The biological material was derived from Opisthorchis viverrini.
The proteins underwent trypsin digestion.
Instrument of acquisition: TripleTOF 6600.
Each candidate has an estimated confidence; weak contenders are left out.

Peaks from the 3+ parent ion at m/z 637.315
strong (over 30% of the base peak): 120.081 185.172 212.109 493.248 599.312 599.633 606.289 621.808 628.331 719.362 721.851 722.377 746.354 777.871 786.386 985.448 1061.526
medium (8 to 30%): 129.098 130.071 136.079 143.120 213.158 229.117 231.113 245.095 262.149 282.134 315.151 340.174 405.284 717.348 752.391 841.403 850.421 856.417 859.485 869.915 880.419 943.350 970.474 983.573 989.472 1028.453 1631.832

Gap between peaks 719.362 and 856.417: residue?
That is a gap of 137.055, so it matches histidine (H) (residue mass 137.059).

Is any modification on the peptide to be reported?
None to report.

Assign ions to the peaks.
- y2, 262.149
- y5, 606.289
- y6, 719.362
- y7, 856.417
- y8, 985.448
- y8^2, 493.248
- y11^2, 621.808
- y13^2, 721.851
- b2, 212.109
- b3, 340.174
- y15-17^2, 841.403

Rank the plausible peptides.
NPQQTVASVEHLQSESR, 0.99

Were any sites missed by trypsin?
Count: 0.